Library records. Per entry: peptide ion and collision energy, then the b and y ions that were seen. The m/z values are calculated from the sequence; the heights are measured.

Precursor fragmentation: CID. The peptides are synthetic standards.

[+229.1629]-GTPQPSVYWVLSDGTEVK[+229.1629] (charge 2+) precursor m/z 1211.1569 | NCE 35
376.2757 13 y1
388.2393 11 b2
475.3441 15 y2
604.3867 6 y3
613.3507 30 b4
705.4344 4 y4
710.4034 1 b5
762.4559 100 y5
763.4086 24 y11(2+)
797.4355 12 b6
877.4828 15 y6
896.5039 26 b7
904.9852 3 y14(2+)
964.5148 40 y7
1017.5409 6 y16(2+)
1059.5673 33 b8
1068.0647 3 y17(2+)
1077.5989 47 y8
1176.6674 26 y9
1245.6465 20 b9
1344.7150 35 b10
1362.7467 27 y10
1457.7991 22 b11
1525.8099 34 y11
1544.8311 7 b12
1624.8784 5 y12
1659.8580 56 b13
1711.9104 3 y13
1716.8794 2 b14
1808.9631 31 y14
1817.9271 3 b15
1937.0217 1 y15
1946.9697 9 b16

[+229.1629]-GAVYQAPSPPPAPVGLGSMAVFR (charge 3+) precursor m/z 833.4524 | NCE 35
322.1874 1 y2
457.2972 2 b3
492.2929 1 y4
567.3104 3 y11(2+)
602.8290 1 y12(2+)
623.3334 1 y5
651.3553 1 y13(2+)
699.8818 5 y14(2+)
710.3654 1 y6
748.4191 100 b5
767.3868 4 y7
819.4562 15 b6
875.9691 3 y18(2+)
880.4709 1 y8
937.4924 4 y9
1003.5410 24 b8
1133.6135 5 y11
1301.7035 2 y13
1365.7365 1 b12
1398.7562 4 y14
1495.8090 3 y15

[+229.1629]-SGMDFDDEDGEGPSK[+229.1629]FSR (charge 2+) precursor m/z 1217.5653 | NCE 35
374.2237 1 b2
505.2642 7 b3
597.3275 9 y9(2+)
620.2911 33 b4
719.3622 2 y11(2+)
766.4773 2 y4
767.3596 3 b5
776.8757 7 y12(2+)
853.5093 2 y5
882.3865 42 b6
907.9233 15 y14(2+)
950.5621 6 y6
965.4368 3 y15(2+)
997.4135 47 b7
1007.5836 31 y7
1013.4592 6 b15(2+)
1030.9570 3 y16(2+)
1059.4678 7 y17(2+)
1086.9934 2 b16(2+)
1126.4561 19 b8
1130.5094 12 b17(2+)
1136.6261 7 y8
1193.6476 100 y9
1241.4829 67 b9
1298.5044 2 b10
1308.6746 22 y10
1427.5470 11 b11
1437.7172 19 y11
1484.5685 2 b12
1552.7441 18 y12
1667.7710 1 y13
1668.6533 3 b14
1814.8395 7 y14

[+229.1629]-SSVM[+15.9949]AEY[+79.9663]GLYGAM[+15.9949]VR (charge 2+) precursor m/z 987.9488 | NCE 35
274.1874 1 y2
317.2022 25 b1
404.2343 50 b2
421.2228 18 y3
441.7287 2 y8(2+)
492.2599 14 y4
503.3027 100 b3
549.2814 59 y5
627.7649 5 y10(2+)
650.3381 52 b4
712.3447 43 y6
721.3752 28 b5
736.8011 6 y12(2+)
786.3353 35 y13(2+)
825.4287 18 y7
829.8513 6 y14(2+)
850.4178 52 b6
882.4502 43 y8
1093.4474 23 b7
1125.4799 60 y9
1150.4689 18 b8
1254.5225 13 y10
1263.5530 54 b9
1325.5596 69 y11
1426.6163 54 b10
1472.5950 37 y12
1483.6378 22 b11
1554.6749 27 b12
1571.6633 14 y13
1658.6954 20 y14
1701.7103 11 b13
1800.7787 23 b14

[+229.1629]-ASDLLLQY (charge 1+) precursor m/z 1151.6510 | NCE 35
388.2393 3 b2
503.2663 49 b3
616.3503 37 b4
729.4344 80 b5
842.5185 88 b6
970.5771 100 b7

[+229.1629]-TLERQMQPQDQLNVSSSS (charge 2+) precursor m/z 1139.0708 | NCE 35
444.3019 3 b2
573.3445 8 b3
580.2573 2 y6
671.3610 6 b9(2+)
693.3414 2 y7
728.8745 43 b10(2+)
729.4457 32 b4
792.9037 23 b11(2+)
821.4000 6 y8
849.4457 15 b12(2+)
857.5042 5 b5
906.4672 100 b13(2+)
917.4234 1 y16(2+)
956.0014 67 b14(2+)
973.9655 2 y17(2+)
988.5447 21 b6
999.5175 23 b15(2+)
1043.0334 16 b16(2+)
1064.4855 4 y10
1086.5494 12 b17(2+)
1116.6033 95 b7
1161.5382 19 y11
1213.6560 3 b8
1289.5968 2 y12
1341.7146 8 b9
1456.7416 53 b10
1584.8002 7 b11
1697.8843 8 b12
1704.7970 6 y15
1811.9271 2 b13
1833.8396 2 y16
1910.9956 1 b14
1946.9236 1 y17

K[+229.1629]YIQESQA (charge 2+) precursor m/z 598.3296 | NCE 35
218.1135 3 y2
305.1456 4 y3
434.1881 5 y4
446.2605 11 b5(2+)
489.7765 20 b6(2+)
521.3285 28 b2
553.8058 100 b7(2+)
562.2467 9 y5
634.4125 12 b3
675.3308 2 y6
762.4711 13 b4
891.5137 15 b5
978.5458 11 b6

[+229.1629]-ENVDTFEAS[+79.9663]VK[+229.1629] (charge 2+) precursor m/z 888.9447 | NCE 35
359.2128 16 b1
376.2757 60 y1
473.2557 18 b2
475.3441 61 y2
495.2490 1 y6(2+)
572.3242 25 b3
603.2863 2 y8(2+)
642.3425 19 y3
652.8205 5 y9(2+)
687.3511 100 b4
709.8419 5 y10(2+)
713.3796 11 y4
788.3987 75 b5
842.4222 28 y5
935.4672 11 b6
989.4906 7 y6
1064.5098 39 b7
1090.5383 40 y7
1135.5469 19 b8
1205.5653 27 y8
1302.5453 7 b9
1304.6337 19 y9
1401.6136 6 b10
1418.6766 7 y10

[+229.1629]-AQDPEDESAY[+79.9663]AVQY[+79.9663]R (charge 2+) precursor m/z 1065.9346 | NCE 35
301.2073 1 b1
418.1486 3 y2
429.2659 10 b2
544.2928 100 b3
546.2072 5 y3
645.2756 4 y4
716.3127 8 y5
770.3882 8 b5
794.2919 1 y12(2+)
885.4152 43 b6
959.3423 7 y6
1014.4578 14 b7
1030.3795 5 y7
1101.4897 3 b8
1117.4115 12 y8
1172.5269 5 b9
1246.4541 8 y9
1361.4811 7 y10
1415.5565 5 b10
1486.5936 4 b11
1490.5237 15 y11
1585.6621 7 b12
1587.5764 63 y12
1702.6034 3 y13
1713.7207 2 b13
1956.7502 2 b14

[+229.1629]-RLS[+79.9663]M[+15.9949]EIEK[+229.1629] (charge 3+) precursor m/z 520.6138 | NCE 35
193.6393 2 b1(2+)
333.6805 2 b3(2+)
376.2757 8 y1
447.7438 3 y5(2+)
471.7195 29 b5(2+)
499.3554 100 b2
505.3183 18 y2
528.2615 3 b6(2+)
592.7828 5 b7(2+)
618.4024 10 y3
747.4450 3 y4
894.4804 1 y5

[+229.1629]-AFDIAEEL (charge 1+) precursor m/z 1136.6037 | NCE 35
448.2757 8 b2
563.3027 96 b3
676.3867 41 b4
747.4238 45 b5
876.4664 71 b6
1005.5090 100 b7

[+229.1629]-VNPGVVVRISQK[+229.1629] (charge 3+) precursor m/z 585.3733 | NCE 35
188.6415 1 y1(2+)
329.2386 16 b1
352.7289 3 y4(2+)
376.2757 19 y1
430.7794 1 y5(2+)
443.2816 20 b2
480.3136 4 y6(2+)
504.3343 12 y2
525.8347 23 b8(2+)
529.8478 5 y7(2+)
540.3343 13 b3
591.3663 16 y3
597.3558 11 b4
607.8928 5 y9(2+)
625.8928 4 b10(2+)
656.4191 57 y10(2+)
689.9221 7 b11(2+)
696.4242 24 b5
704.4504 33 y4
713.4406 100 y11(2+)
795.4926 13 b6
894.5610 4 b7
1058.6884 1 y7
1157.7567 3 y8

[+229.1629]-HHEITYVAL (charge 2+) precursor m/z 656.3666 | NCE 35
367.2291 1 b1
373.7110 4 b4(2+)
424.2348 10 b5(2+)
465.2708 1 y4
504.2880 2 b2
505.7665 48 b6(2+)
555.3007 97 b7(2+)
566.3184 1 y5
590.8193 100 b8(2+)
633.3306 13 b3
746.4147 7 b4
847.4623 4 b5
1010.5257 5 b6
1109.5941 1 b7